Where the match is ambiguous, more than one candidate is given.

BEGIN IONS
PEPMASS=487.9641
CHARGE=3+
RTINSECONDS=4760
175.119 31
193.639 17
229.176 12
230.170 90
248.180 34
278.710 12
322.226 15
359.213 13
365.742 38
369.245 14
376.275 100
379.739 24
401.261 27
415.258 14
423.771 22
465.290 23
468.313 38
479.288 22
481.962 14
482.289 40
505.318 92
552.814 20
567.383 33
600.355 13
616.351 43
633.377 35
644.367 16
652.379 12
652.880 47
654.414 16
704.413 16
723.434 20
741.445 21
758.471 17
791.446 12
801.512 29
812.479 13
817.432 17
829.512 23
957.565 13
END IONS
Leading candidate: [TMT6plex]-RVVSSAQEK[TMT6plex]
Estimated confidence: 99%
Molecular formula: C57[13C]8H114N16[15N]2O19; Monoisotopic mass: 1460.8717 Da; Mass error: -0.8 ppm; Backbone bonds with an ion: 6 of 8; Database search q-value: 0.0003; Species: Homo sapiens
Labelled peaks: y1 376.28 | y2 505.32 | tag ion 230.17 | y3-NH3 616.35 | precursor-NH3 3+ 482.29 | b2-NH3 468.31 | y3 633.38 | b3-NH3 567.38 | a6 801.51 | b5 2+ 379.74 | b6 829.51 | b7 2+ 479.29 | b5-NH3 741.45 | b5 758.47 | b1 2+ 193.64 | y4 704.41 | b4-NH3 654.41 | precursor-H2O 3+ 481.96 | b6 2+ 415.26 | b7 957.57 | b6-NH3 812.48 | y5 791.45

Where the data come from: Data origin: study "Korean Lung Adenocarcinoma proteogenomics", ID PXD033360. The sample analysed here came from Homo sapiens. Experimental condition: material: lung tissue; clinical group: never-smoker lung adenocarcinoma without EGFR or ALK alteration; extract: tryptic peptides, high-pH reversed-phase fraction, global proteome; fraction: 22. Proteins were subjected to digestion with trypsin. Acquisition details: instrument Q Exactive, fragmentation HCD.